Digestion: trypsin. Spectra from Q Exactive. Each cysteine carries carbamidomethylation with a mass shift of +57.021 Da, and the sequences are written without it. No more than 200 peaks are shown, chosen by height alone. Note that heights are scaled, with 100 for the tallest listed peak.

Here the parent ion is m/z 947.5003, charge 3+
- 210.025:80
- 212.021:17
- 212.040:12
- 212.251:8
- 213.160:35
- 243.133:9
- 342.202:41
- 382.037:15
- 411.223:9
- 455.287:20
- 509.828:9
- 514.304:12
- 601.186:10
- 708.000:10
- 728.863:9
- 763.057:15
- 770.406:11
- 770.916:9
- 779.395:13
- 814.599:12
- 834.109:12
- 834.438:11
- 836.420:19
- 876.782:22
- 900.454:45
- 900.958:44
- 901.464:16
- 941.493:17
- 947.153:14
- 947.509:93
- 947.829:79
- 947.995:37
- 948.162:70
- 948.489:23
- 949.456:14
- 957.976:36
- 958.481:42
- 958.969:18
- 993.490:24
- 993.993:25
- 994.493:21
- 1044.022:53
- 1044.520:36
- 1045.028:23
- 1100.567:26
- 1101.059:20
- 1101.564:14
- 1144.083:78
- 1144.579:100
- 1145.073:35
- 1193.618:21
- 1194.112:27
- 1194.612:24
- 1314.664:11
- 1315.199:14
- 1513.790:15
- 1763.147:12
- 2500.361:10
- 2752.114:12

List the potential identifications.
#1 VLELVSITAN(+0.98)KNTCPGDRSAITPGGLR	95%

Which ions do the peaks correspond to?
514.30 is y10^2+; 728.86 is y14^2+; 779.40 is y15^2+; 836.42 is y16^2+; 900.45 is y17^2+; 957.98 is y18^2+; 993.49 is y19^2+; 1044.02 is y20^2+; 1100.57 is y21^2+; 1144.08 is y22^2+; 1193.62 is y23^2+; 1314.66 is y25^2+; 876.78 is y25^3+; 213.16 is b2; 342.20 is b3; 455.29 is b4; 949.46 is y18-17^2+; 941.49 is precursor-18^3+; 947.51 is precursor^3+; 243.13 is internal LE; 900.96 is y17^2+ 13C; 901.46 is y17^2+ 13C2; 958.48 is y18^2+ 13C; 993.99 is y19^2+ 13C; 994.49 is y19^2+ 13C2; 1044.52 is y20^2+ 13C; 1045.03 is y20^2+ 13C2; 1101.06 is y21^2+ 13C; 1101.56 is y21^2+ 13C2; 1144.58 is y22^2+ 13C; 1145.07 is y22^2+ 13C2; 1194.11 is y23^2+ 13C; 1194.61 is y23^2+ 13C2